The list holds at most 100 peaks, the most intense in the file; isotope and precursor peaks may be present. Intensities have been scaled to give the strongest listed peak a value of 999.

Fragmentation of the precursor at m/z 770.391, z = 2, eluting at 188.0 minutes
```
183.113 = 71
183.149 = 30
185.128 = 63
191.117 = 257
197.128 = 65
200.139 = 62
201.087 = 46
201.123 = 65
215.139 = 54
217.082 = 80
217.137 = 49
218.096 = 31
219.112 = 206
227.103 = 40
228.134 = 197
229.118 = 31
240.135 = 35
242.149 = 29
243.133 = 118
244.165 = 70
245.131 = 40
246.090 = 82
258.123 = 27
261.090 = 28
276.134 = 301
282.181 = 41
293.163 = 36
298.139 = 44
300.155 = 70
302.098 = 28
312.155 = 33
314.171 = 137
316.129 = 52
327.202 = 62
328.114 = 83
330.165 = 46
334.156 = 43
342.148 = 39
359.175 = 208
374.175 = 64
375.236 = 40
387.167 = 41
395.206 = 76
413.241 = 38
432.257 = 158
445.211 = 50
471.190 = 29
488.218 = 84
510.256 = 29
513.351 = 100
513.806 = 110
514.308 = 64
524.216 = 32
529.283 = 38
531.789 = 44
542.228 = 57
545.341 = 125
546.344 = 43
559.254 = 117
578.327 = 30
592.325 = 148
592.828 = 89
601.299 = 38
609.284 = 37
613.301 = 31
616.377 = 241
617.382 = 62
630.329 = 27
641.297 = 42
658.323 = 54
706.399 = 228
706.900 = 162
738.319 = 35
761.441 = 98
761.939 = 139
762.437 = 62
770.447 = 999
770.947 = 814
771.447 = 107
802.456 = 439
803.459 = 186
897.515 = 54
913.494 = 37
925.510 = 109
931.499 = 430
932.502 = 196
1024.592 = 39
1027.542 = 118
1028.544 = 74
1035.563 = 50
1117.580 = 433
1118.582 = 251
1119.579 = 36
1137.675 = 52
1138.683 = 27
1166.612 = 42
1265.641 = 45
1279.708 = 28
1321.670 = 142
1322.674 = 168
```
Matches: {"AFGFWEWALGSIR": 0.99}
Formula: C76H102N18O17; Monoisotopic mass: 1538.7670 Da; Share of listed intensity explained: 37%; Bond coverage: 9 of 12; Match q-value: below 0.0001; Source protein: Alpha-1,4-glucan:maltose-1-phosphate maltosyltransferase (glgE, Q8KAR6); Protein positions: 399-411; Organism: Chlorobaculum tepidum; Precursor neutral mass: 1538.767 Da; Order not shown by the fragments: A1-F2, S11-R13
Identified fragments: 375.236 y3, 432.257 y4, 545.341 y5, 616.377 y6, 802.456 y7, 931.499 y8, 1117.580 y9, 1321.670 y11, 219.112 b2, 276.134 b3, 609.284 b5, 738.319 b6, 913.494 y8-H2O, 258.123 b3-H2O, 191.117 a2, 242.149 int ALG, 387.167 int EWA, 546.344 y5 isotope, 617.382 y6 isotope, 803.459 y7 isotope, 932.502 y8 isotope, 1118.582 y9 isotope, 1119.579 y9 2nd isotope, 1322.674 y11 isotope

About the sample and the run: organism=Chlorobaculum tepidum TLS. Recorded for this sample: material: whole cell lysate; time: 20 hours post incubation. Digestion protease: trypsin. Method used for fragmentation: HCD.